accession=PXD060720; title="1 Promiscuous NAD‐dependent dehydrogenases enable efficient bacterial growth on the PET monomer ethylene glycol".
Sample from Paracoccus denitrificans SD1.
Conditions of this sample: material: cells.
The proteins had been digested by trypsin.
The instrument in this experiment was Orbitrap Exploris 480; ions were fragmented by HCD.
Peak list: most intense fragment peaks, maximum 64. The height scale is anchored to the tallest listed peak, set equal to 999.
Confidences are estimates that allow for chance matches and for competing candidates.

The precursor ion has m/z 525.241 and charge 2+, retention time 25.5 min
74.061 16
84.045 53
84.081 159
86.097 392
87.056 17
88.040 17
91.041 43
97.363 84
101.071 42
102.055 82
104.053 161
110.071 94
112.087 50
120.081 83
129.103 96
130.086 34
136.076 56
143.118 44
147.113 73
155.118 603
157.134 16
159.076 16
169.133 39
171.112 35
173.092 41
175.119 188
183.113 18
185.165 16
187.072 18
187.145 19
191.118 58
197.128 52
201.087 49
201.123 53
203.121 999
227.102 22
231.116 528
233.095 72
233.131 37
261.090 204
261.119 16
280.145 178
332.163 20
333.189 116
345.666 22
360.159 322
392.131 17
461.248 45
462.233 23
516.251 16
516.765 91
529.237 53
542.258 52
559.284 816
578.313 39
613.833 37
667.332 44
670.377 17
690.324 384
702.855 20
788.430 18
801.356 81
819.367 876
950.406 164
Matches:
* VMEMPEGTR - confident
Modifications: none | Molecular formula: C42H72N12O15S2 | Monoisotopic mass: 1048.4682 Da | Share of listed intensity explained: 67% | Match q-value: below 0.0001 | From protein: UvrABC system protein A (uvrA, A1B4A0) | Residues: 141-149 | Organism: Paracoccus denitrificans | Measured neutral mass: 1048.467 Da
Identified fragments: 74.06 is imm. T, 84.05 is imm. E-H2O, 102.06 is imm. E, 104.05 is imm. M, 112.09 is imm. R-NH3, 159.08 is internal GT, 175.12 is y1, 187.07 is internal EG, 203.12 is a2, 227.10 is internal PE, 231.12 is b2, 233.10 is internal ME-CO, 261.09 is internal ME, 280.15 is y5 2+, 332.16 is a3, 333.19 is y3, 345.67 is y6 2+, 360.16 is b3, 392.13 is internal MEM, 462.23 is y4, 542.26 is y5-NH3, 559.28 is y5, 690.32 is y6, 801.36 is y7-H2O, 819.37 is y7, 950.41 is y8